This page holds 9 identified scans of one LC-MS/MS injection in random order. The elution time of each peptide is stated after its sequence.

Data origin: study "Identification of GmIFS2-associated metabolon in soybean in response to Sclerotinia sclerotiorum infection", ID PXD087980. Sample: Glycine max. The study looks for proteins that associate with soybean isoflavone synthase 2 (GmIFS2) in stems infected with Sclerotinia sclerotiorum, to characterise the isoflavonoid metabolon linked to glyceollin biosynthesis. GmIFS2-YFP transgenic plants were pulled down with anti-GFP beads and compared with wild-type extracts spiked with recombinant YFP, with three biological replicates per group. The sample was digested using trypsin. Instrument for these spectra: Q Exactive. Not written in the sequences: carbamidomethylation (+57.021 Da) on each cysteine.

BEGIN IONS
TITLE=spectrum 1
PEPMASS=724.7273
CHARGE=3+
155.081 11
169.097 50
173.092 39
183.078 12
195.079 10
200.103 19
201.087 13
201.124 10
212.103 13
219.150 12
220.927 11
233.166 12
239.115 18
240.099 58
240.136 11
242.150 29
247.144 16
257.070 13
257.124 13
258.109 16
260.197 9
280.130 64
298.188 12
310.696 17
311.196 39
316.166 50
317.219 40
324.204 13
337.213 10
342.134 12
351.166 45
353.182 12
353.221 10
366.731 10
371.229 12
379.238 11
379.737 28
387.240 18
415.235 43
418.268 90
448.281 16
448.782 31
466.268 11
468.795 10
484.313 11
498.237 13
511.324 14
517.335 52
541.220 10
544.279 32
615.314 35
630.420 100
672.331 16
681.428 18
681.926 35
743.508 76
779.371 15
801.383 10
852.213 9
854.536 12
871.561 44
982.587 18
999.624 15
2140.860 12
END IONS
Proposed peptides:
* EAPAFVEQETAQQILVTGIK (99%)
Fragment annotation: 630.420 -> y6, 418.268 -> y4, 743.508 -> y7, 280.130 -> b3-H2O, 240.099 -> EQ-H2O internal, 517.335 -> y5, 316.166 -> PAF internal, 169.097 -> AP internal, 351.166 -> b4-H2O, 871.561 -> y8, 415.235 -> PAFV internal, 317.219 -> y3, 173.092 -> a2, 615.314 -> b6, 544.279 -> PAFVE internal, 242.150 -> QI internal, 200.103 -> AQ internal, 982.587 -> y9-NH3, 247.144 -> FV internal, 258.109 -> EQ internal, 999.624 -> y9, 498.237 -> b5-H2O, 257.124 -> QQ internal, 201.087 -> b2, 219.150 -> FV-CO internal, 371.229 -> LVTG internal, 854.536 -> y8-NH3, 183.078 -> b2-H2O, 240.136 -> APA internal, 201.124 -> y4-NH3 2+, 260.197 -> y2
Eluted at 44.7 min

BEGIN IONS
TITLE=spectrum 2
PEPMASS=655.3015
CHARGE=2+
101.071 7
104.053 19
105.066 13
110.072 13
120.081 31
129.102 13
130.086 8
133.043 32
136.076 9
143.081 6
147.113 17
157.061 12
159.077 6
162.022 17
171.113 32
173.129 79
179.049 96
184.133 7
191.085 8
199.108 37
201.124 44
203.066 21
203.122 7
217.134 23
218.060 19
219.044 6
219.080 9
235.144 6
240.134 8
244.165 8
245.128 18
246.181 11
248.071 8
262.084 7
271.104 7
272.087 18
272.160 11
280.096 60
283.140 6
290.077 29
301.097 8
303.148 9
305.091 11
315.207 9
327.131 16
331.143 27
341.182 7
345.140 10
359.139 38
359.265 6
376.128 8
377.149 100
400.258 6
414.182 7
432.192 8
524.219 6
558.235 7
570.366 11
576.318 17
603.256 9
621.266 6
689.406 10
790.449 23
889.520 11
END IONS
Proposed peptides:
* TVASCGIPFPTC (99%)
Fragment annotation: 377.149 -> y3, 179.049 -> y1, 173.129 -> a2, 280.096 -> y2, 201.124 -> b2, 359.139 -> y3-H2O, 199.108 -> PT internal, 133.043 -> imm(C(cam)), 171.113 -> VA internal, 120.081 -> imm(F), 331.143 -> CGI internal, 217.134 -> PF-CO internal, 218.060 -> CG internal, 245.128 -> PF internal, 272.160 -> b3, 305.091 -> SCG internal, 603.256 -> y5-H2O, 376.128 -> ASCG internal, 248.071 -> SC internal, 244.165 -> a3, 558.235 -> b6-H2O, 262.084 -> y2-H2O, 341.182 -> b4-H2O, 159.077 -> AS internal, 524.219 -> y4, 621.266 -> y5
Eluted at 31.0 min

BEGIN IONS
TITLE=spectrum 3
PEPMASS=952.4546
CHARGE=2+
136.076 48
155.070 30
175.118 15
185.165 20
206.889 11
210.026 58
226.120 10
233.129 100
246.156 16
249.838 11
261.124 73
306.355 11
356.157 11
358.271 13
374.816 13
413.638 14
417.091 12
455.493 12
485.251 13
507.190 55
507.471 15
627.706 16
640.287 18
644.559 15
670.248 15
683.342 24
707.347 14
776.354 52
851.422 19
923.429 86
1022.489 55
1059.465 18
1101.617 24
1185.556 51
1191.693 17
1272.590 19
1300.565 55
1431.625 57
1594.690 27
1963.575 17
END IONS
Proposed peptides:
* VLPYMDYVFGNETEAR (99%)
Fragment annotation: 233.129 -> PY-CO internal, 923.429 -> y8, 261.124 -> PY internal, 1431.625 -> y12, 1300.565 -> y11, 1022.489 -> y9, 507.190 -> PYMD internal, 776.354 -> y7, 1185.556 -> b10, 136.076 -> imm(Y), 1594.690 -> y13, 185.165 -> a2, 246.156 -> y2, 175.118 -> y1
Eluted at 48.8 min

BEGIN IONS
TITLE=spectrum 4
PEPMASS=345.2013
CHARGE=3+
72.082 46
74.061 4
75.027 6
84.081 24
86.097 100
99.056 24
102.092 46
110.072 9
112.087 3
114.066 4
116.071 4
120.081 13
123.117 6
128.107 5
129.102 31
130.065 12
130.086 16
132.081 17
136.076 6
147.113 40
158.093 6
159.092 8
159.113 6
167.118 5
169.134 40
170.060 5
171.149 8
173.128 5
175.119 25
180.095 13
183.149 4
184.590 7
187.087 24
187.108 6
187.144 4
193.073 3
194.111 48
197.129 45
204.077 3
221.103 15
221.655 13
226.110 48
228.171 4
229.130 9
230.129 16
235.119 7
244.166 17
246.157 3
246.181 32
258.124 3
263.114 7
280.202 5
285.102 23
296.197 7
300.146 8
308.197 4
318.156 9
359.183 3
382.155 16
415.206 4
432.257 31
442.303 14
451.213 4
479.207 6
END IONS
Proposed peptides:
* M[+15.9949]HPPLPVVK (95%)
Fragment annotation: 86.097 -> imm(L/I), 72.082 -> imm(V), 147.113 -> y1, 246.181 -> y2, 129.102 -> y1-H2O, 84.081 -> imm(K-NH3), 285.102 -> b2, 130.086 -> y1-NH3, 382.155 -> b3, 221.103 -> b2-CH4SO, 442.303 -> y4, 221.655 -> y4 2+, 318.156 -> b3-CH4SO, 110.072 -> imm(H), 296.197 -> PVV internal, 479.207 -> b4, 173.128 -> y3 2+, 74.061 -> y1 2+, 228.171 -> y2-H2O, 451.213 -> a4, 415.206 -> b4-CH4SO, 308.197 -> PPL internal
Eluted at 10.0 min

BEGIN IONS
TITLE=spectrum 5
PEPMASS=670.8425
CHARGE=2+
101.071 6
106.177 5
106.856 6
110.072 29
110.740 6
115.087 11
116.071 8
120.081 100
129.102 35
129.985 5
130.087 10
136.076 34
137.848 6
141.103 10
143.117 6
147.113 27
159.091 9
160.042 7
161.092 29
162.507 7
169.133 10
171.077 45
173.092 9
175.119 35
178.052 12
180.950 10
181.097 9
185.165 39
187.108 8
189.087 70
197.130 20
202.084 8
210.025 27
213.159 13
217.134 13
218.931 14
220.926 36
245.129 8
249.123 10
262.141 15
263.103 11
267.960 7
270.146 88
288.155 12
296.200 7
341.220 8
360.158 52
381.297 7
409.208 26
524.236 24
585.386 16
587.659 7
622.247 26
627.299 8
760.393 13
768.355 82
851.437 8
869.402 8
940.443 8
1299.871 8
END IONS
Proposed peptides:
* TSVLATPFDFDK (99%)
Fragment annotation: 120.081 -> imm(F), 270.146 -> b3-H2O, 768.355 -> y6, 189.087 -> b2, 360.158 -> PFD internal, 171.077 -> b2-H2O, 185.165 -> VL-CO internal, 129.102 -> y1-H2O, 161.092 -> a2, 147.113 -> y1, 409.208 -> y3, 622.247 -> PFDFD internal, 524.236 -> y4, 262.141 -> y2, 217.134 -> PF-CO internal, 213.159 -> VL internal, 288.155 -> b3, 263.103 -> FD internal, 130.087 -> y1-NH3, 173.092 -> AT internal, 940.443 -> y8, 187.108 -> SV internal, 245.129 -> PF internal, 869.402 -> y7
Eluted at 35.1 min

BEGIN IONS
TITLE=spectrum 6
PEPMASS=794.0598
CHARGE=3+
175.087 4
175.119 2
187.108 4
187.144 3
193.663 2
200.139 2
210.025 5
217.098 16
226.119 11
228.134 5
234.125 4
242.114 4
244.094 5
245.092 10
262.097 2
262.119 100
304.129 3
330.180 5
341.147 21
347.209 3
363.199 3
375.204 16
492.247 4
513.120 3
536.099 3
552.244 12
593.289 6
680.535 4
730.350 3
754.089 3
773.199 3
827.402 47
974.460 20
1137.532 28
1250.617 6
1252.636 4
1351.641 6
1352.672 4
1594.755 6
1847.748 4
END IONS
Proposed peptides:
* FNIVSPGADQTIYFPHTETSR (99%)
Fragment annotation: 262.119 -> b2, 827.402 -> y7, 1137.532 -> y9, 341.147 -> PGAD internal, 375.204 -> b3, 226.119 -> PGA internal, 245.092 -> b2-NH3, 593.289 -> y5, 1250.617 -> y10, 1594.755 -> y13, 228.134 -> NI internal, 244.094 -> DQ internal, 234.125 -> a2, 242.114 -> SPG internal, 187.108 -> VS internal, 363.199 -> y3, 730.350 -> y6, 347.209 -> a3, 175.119 -> y1, 200.139 -> NI-CO internal
Eluted at 31.0 min

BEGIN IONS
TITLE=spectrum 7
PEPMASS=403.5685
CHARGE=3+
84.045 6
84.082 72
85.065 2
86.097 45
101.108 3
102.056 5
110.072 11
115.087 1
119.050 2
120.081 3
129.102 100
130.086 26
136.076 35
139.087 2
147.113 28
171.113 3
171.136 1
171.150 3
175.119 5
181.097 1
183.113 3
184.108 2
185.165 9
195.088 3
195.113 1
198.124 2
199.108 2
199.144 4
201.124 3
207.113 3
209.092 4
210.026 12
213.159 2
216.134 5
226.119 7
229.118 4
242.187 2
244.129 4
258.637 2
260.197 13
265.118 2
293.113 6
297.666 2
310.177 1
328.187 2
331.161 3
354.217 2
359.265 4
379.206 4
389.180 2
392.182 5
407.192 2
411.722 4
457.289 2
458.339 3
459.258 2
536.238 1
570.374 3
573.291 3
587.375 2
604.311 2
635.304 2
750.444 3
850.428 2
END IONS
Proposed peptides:
* SKDKYEVVLK (99%)
Fragment annotation: 129.102 -> y1-H2O, 84.082 -> imm(K-NH3), 86.097 -> imm(L/I), 136.076 -> imm(Y), 147.113 -> y1, 130.086 -> y1-NH3, 260.197 -> y2, 84.045 -> imm(E-H2O), 102.056 -> imm(E), 216.134 -> b2, 392.182 -> YEV internal, 359.265 -> y3, 331.161 -> b3, 750.444 -> y6, 101.108 -> imm(K), 458.339 -> y4, 198.124 -> b2-H2O, 328.187 -> EVV internal, 242.187 -> y2-H2O, 850.428 -> b7, 407.192 -> DKY internal, 199.108 -> b2-NH3, 604.311 -> b5-H2O, 587.375 -> y5, 459.258 -> b4, 310.177 -> EVV-H2O internal, 536.238 -> DKYE internal
Eluted at 9.2 min

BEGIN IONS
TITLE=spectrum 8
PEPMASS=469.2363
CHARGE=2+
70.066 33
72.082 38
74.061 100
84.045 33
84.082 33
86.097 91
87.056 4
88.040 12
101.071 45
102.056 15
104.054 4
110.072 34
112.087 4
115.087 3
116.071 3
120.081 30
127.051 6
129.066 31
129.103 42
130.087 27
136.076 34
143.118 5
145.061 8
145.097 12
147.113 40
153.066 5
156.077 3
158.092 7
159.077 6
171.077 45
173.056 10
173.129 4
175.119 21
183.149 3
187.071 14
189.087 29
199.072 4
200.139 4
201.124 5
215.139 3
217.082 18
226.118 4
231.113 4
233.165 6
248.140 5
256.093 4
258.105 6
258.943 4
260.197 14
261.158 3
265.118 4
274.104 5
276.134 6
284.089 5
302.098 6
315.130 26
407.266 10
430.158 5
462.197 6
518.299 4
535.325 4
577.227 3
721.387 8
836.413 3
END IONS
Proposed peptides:
* TDGEQFLK (99%)
Fragment annotation: 74.061 -> a1, 86.097 -> imm(L/I), 101.071 -> imm(Q), 129.103 -> y1-H2O, 147.113 -> y1, 84.045 -> imm(E-H2O), 84.082 -> imm(K-NH3), 120.081 -> imm(F), 189.087 -> a2, 130.087 -> y1-NH3, 315.130 -> GEQ internal, 217.082 -> b2, 102.056 -> imm(E), 260.197 -> y2, 88.040 -> imm(D), 407.266 -> y3, 721.387 -> y6, 462.197 -> GEQF internal, 302.098 -> DGE internal, 430.158 -> DGEQ internal, 274.104 -> b3, 284.089 -> DGE-H2O internal, 518.299 -> y4-NH3, 256.093 -> b3-H2O, 199.072 -> b2-H2O, 535.325 -> y4, 836.413 -> y7
Eluted at 11.0 min

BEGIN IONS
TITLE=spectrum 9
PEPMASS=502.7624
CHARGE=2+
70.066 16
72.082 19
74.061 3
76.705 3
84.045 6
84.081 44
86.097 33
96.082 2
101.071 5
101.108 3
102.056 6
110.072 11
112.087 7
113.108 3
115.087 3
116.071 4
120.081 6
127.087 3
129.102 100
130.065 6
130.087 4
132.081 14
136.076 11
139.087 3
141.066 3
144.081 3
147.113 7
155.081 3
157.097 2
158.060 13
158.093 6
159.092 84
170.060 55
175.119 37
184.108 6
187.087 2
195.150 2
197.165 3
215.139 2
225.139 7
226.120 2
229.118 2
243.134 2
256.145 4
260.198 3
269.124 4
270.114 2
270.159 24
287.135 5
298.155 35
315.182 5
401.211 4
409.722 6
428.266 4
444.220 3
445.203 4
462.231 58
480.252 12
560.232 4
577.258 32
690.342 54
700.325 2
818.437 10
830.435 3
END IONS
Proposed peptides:
* WKIDGTER (99%)
Fragment annotation: 159.092 -> imm(W), 462.231 -> y4, 690.342 -> y6, 84.081 -> imm(K-NH3), 175.119 -> y1, 298.155 -> b2-NH3, 86.097 -> imm(L/I), 577.258 -> y5, 818.437 -> y7, 112.087 -> imm(R-NH3), 102.056 -> imm(E), 409.722 -> y7 2+, 84.045 -> imm(E-H2O), 158.093 -> y1-NH3, 315.182 -> b2, 287.135 -> y2-NH3, 445.203 -> y4-NH3, 401.211 -> y7-NH3 2+, 428.266 -> b3, 560.232 -> y5-NH3, 74.061 -> imm(T), 444.220 -> y4-H2O, 101.108 -> imm(K), 229.118 -> ID internal
Eluted at 10.4 min